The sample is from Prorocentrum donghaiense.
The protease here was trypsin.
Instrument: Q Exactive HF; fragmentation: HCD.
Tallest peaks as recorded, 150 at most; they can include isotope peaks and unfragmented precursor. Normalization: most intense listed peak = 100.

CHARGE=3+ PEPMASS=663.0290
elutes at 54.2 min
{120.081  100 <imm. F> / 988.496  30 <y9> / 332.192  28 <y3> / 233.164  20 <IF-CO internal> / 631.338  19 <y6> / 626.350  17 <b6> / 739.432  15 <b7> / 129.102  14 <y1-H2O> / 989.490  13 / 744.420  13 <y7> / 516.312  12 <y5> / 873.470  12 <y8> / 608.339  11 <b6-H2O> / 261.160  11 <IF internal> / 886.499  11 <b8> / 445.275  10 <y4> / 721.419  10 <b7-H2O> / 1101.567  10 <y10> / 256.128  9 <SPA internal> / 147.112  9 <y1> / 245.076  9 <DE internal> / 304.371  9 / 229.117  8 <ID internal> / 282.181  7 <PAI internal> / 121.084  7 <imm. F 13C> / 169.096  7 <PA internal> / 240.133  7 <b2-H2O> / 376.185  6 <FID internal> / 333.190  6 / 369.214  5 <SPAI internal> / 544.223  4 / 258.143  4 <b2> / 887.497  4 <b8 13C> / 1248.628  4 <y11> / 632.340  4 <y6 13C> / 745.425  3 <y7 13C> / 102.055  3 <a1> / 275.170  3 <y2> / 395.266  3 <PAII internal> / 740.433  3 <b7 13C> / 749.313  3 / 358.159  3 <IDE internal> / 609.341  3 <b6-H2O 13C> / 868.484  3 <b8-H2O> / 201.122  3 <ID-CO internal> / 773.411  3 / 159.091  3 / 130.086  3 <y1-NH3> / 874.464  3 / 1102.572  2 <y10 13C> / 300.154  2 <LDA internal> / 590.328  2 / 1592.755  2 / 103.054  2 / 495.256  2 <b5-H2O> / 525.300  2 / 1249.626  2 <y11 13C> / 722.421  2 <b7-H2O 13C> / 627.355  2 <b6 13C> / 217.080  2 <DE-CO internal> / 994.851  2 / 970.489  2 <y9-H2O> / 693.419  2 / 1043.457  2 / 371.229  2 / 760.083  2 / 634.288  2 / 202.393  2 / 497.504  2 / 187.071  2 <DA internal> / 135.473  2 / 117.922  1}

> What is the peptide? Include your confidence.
{"EKSPAIIFIDELDAIGQK": "99%"}

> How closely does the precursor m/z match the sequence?
-1.1 ppm, based on a calculated m/z of 663.0297.

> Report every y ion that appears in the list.
y1, y2, y3, y4, y5, y6, y7, y8, y9, y10 and y11.